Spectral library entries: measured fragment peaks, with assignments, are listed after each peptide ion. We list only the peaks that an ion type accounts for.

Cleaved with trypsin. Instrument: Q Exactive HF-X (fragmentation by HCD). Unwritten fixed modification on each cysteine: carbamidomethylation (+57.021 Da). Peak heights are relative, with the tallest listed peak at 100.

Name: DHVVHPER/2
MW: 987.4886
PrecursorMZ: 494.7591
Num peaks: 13
102.06 99 immonium E
110.07 26 immonium H
175.12 39 y1
225.10 19 a2
253.10 100 b2
352.16 43 b3
401.22 27 y3
437.24 23 y7++
451.24 18 b4
485.75 25 precursor-H2O++
538.28 35 y4
637.35 75 y5
736.42 58 y6
Est. probability: 99%

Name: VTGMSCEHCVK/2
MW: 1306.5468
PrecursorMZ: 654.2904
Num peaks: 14
104.05 30 immonium M
129.10 79 y1-H2O
130.09 31 y1-NH3
147.11 83 y1
173.13 71 a2
201.13 42 b2
240.14 53 b3-H2O
258.15 33 b3
543.28 27 y4
554.23 90 y9++
595.75 33 y10-H2O++
604.75 100 y10++
919.39 87 y7
1107.45 90 y9
Est. probability: 99%

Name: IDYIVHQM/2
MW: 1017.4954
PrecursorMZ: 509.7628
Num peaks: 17
110.07 30 immonium H
136.08 100 immonium Y
201.13 42 a2
229.12 43 b2
237.14 21 internal-VH
260.11 13 y2-H2O
261.09 10 y2-NH3
266.13 23 internal-HQ
278.12 17 y2
365.20 14 internal-VHQ
392.19 21 b3
415.18 68 y3
513.29 13 internal-YIVH
514.25 28 y4
627.34 17 y5
790.40 27 y6
905.43 24 y7
Est. probability: 99%